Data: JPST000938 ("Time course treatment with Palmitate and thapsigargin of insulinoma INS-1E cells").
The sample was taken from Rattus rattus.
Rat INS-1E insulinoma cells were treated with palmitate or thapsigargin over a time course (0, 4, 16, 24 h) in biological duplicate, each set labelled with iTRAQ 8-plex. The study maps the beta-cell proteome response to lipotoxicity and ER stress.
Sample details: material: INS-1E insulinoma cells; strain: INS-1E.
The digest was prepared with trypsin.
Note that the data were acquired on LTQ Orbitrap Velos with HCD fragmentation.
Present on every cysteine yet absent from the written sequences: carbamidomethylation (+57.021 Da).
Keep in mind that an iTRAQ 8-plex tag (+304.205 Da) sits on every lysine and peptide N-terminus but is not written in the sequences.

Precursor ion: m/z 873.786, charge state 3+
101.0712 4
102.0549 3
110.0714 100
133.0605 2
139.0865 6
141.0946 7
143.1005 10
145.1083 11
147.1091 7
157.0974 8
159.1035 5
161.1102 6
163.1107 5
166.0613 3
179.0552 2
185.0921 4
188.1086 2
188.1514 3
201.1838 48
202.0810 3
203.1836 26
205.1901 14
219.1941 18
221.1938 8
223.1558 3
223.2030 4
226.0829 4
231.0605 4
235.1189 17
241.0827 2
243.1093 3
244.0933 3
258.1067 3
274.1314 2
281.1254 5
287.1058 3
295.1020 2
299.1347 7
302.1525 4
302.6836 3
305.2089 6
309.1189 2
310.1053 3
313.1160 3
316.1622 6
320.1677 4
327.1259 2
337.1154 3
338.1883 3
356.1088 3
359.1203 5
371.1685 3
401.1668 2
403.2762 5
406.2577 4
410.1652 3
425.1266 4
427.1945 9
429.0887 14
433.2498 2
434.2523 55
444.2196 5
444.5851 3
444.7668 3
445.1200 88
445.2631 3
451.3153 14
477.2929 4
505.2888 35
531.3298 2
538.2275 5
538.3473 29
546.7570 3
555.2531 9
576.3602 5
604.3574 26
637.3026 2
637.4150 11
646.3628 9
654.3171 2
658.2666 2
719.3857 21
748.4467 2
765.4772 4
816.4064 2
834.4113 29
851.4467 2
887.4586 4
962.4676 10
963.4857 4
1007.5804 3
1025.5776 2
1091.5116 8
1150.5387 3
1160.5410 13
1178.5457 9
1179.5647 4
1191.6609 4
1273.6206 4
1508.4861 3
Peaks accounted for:
  451.32 y(1) +K
  538.35 y(2) +S
  637.42 y(3) +V
  765.48 y(4) +Q
  1007.58 y(6) +NQ
  1191.66 y(8) +PS
  434.25 b(1) +E
  505.29 b(2) +A
  604.36 b(3) +V
  719.39 b(4) +D
  834.41 b(5) +D
  962.47 b(6) +Q
  1091.51 b(7) +E
  1178.55 b(8) +S
  748.45 y(4)-17
  816.41 b(5)-18
  1160.54 b(8)-18
  1273.62 b(9)-18
  406.26 a(1)
  477.29 a(2)
  576.36 a(3)
  1150.54 a(8)
  157.10 internal PS-28
  185.09 internal PS
  202.08 internal SN
  231.06 internal DD
  235.12 internal HP
  243.11 internal NQ
  244.09 internal DQ
  258.11 internal QE
  281.13 internal PSN-18
  299.13 internal PSN
  359.12 internal DDQ
  371.17 internal NQQ
  401.17 internal AVDD
  427.19 internal PSNQ
  555.25 internal PSNQQ
  654.32 internal PSNQQV
  101.07 imm Q
  102.05 imm E
  110.07 imm H
  305.21 cleaved tag
  963.49 b(6) iso1
  1179.56 b(8) iso1
Leading candidate: EAVDDQESLHPSNQQVSK
Confidence in the match: secure
Mods: only the fixed ones
Chemical formula: C96[13C]14H179N31[15N]2O40
Explained intensity: 56%
Bonds covered: 14 of 17
Order not fixed by the main ion series: L9-H10, P11-S12, N13-Q14